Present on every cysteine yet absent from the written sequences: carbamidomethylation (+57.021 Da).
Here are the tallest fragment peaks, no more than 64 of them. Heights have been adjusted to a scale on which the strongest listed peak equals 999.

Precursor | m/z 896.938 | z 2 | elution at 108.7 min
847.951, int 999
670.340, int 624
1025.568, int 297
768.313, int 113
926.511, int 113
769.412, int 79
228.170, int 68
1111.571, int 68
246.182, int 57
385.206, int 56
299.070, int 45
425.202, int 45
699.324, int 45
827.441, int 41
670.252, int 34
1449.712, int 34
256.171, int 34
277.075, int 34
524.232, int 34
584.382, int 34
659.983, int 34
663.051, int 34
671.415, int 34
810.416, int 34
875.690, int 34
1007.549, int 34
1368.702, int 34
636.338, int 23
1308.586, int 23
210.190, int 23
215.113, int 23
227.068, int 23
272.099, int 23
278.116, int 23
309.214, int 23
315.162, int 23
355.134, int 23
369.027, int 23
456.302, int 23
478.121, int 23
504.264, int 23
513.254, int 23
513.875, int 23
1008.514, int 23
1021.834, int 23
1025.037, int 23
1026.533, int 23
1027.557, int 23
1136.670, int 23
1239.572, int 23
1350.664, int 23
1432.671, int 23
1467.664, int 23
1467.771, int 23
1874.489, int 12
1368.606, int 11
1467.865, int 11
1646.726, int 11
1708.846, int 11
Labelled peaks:
228.17	b(2)
246.18	y(2)
385.21	y(7)-98^2
425.20	y(7)-18^2
504.26	y(4)
670.34	y(6)-98
768.31	y(6)
769.41	y(7)-98
810.42	b(7)-17
827.44	b(7)
847.95	precursor-98^2
926.51	b(8)
1007.55	b(9)-18
1025.57	b(9)
1111.57	y(10)-98
1449.71	b(13)-98
Peptide call: VKVEQQDVVPS[Phospho]EEVK
Estimated confidence: confident
Mods: phosphorylation on S11; Formula: C74H126N19O30P; Intensity explained: 71%; Measured neutral mass: 1791.861 Da; Residues whose order the peaks leave open: V1-K2, V3-D7, P10-S11, V14-K15

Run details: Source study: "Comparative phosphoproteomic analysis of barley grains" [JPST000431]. Digestion: trypsin. Recorded on TripleTOF 5600.